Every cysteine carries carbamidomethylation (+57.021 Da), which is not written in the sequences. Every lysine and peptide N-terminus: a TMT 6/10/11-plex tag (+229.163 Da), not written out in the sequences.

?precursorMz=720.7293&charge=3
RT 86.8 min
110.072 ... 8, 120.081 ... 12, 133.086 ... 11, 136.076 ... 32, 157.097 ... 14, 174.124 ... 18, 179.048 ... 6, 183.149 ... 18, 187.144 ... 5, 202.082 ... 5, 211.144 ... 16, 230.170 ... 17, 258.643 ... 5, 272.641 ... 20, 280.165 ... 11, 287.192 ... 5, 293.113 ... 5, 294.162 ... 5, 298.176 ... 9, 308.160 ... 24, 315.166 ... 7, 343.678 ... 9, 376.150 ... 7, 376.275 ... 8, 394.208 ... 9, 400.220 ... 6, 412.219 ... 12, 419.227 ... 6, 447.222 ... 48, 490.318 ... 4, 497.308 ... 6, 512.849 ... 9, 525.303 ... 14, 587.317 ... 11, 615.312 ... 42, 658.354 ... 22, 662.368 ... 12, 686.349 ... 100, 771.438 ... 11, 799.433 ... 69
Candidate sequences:
1. GCPAALPLSNLYETLGVVG, favoured, 80%
2. other, outside chance, 20%
Measured neutral mass: 2159.166 Da
Fragment assignments:
ion	m/z
b5	686.349
b6	799.433
b2	447.222
b4	615.312
immonium Y	136.076
a5	658.354
internal LP-CO	183.149
tag ion	230.170
internal LP	211.144
internal PLSNL	525.303
y2-H2O	157.097
internal PLSN	412.219
a4	587.317
internal PLS-H2O	280.165
a6	771.438
internal PLS	298.176
internal LSN	315.166
a2	419.227
internal SN	202.082
internal YE	293.113
b1	287.192

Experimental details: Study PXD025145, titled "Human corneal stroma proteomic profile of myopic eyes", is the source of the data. organism=Homo sapiens. Cross-sectional case-control study comparing the corneal stroma proteome of eyes with low versus high myopia, using lenticules removed during small incision lenticule extraction surgery. Nine eyes per group were pooled into three mixtures per group, labelled with TMT and analysed together in one multiplex split into fractions; key proteins were validated by PRM. Sample details: run type: fraction series; material: corneal stroma tissue (surgical lenticule); clinical group: myopia; tmt channels: low myopia (3 pools) and high myopia (3 pools); fraction: fraction 14. The protease here was trypsin. Mass spectrometer Q Exactive, fragmentation HCD.